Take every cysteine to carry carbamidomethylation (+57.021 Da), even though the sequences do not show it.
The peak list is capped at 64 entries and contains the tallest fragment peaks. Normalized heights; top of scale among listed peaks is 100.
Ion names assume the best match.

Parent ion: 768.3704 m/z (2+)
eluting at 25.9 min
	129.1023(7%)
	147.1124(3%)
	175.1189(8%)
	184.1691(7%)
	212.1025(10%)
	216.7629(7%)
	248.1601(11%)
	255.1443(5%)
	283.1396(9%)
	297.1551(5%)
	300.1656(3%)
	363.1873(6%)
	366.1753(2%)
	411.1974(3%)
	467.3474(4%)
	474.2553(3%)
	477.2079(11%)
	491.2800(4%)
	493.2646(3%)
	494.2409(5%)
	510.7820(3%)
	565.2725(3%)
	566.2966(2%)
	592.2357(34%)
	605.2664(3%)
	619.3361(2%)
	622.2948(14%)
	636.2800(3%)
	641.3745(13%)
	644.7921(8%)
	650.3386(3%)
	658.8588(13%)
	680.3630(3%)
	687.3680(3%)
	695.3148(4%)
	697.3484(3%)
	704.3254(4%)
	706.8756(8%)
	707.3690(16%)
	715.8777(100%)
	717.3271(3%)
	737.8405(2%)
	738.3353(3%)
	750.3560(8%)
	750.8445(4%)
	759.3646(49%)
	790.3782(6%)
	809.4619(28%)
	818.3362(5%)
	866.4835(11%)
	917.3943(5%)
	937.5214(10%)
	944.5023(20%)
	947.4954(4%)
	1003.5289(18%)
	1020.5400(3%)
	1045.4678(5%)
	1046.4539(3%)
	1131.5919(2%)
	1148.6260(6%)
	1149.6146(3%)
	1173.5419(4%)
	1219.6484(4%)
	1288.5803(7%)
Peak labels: y1 +K at 147.1124, y2 +T at 248.1601, y3 +D at 363.1873, y4 +K at 491.2800, y5 +Q at 619.3361, y8 +PEV at 944.5023, b3 +[+42.0106]-RYD at 477.2079, b4 +D at 592.2357, b6 +PE at 818.3362, b7 +V at 917.3943, b8 +Q at 1045.4678, b9 +K at 1173.5419, b10 +D at 1288.5803, b10++ at 644.7921, b11++ +T at 695.3148, y1-H2O at 129.1023, y4-NH3 at 474.2553, b10-NH3++ at 636.2800, parent-H2O++ at 759.3646, int PEVQKD at 697.3484
Sequences that fit:
* [+42.0106]-RYDDPEVQKDTK 0.50

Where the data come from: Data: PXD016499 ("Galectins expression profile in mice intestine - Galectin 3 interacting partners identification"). Sample from Mus musculus. Conditions of this sample: strain: C57BL/6; material: jejunum enterocytes. The protease used was trypsin. Method used for fragmentation: HCD.